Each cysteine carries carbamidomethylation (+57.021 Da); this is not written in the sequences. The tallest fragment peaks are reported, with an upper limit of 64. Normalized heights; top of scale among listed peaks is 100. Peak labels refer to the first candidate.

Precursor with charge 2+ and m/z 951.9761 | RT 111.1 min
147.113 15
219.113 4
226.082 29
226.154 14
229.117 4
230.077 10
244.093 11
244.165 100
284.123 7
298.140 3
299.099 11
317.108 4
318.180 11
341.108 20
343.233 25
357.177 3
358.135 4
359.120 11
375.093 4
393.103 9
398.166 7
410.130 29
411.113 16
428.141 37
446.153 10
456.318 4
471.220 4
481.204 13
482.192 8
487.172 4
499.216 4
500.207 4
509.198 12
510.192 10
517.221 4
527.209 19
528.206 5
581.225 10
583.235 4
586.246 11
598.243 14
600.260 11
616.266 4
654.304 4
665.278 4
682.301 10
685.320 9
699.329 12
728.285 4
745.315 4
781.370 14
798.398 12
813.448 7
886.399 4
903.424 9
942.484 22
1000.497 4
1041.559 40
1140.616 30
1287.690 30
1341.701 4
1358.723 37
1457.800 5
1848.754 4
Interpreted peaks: {"y1 +K": 147.113, "y2 +P": 244.165, "y3 +V": 343.233, "y4 +I": 456.318, "y7 +NNE": 813.448, "y8 +E": 942.484, "y9 +V": 1041.559, "y10 +V": 1140.616, "y11 +F": 1287.690, "y12 +A": 1358.723, "y13 +V": 1457.800, "b2 +EN": 244.093, "b3 +D": 359.120, "b4 +S": 446.153, "y2-18": 226.154, "y12-17": 1341.701, "b2-18": 226.082, "b3-18": 341.108, "b4-18": 428.141, "b5-18": 527.209, "b6-18": 598.243, "b7-18": 745.315, "int(AF)": 219.113, "int(VE)": 229.117, "int(ND)": 230.077, "int(NDS-18)": 299.099, "int(NDS)": 317.108, "int(VAF)": 318.180, "int(NEI)": 357.177, "int(ENN)": 358.135, "int(NNEI)": 471.220, "int(ENNE)": 487.172, "b5-18 M+1": 528.206}
Match: ENDSVAFVVENNEIVPK
Chance of being right: 99%
Calculated mass: 1901.9371 Da
Error: +0.3 ppm
Cleavages seen: 13 of 16
Source protein: Chaperone protein ClpB (clpB, P71404)
Protein positions: 838-854
Species: Helicobacter pylori
Order taken from the database: E1-N2, N11-E13

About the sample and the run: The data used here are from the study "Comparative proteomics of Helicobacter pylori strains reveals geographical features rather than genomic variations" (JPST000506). Experimental condition: organism: Helicobacter pylori. Proteins were proteolysed with trypsin.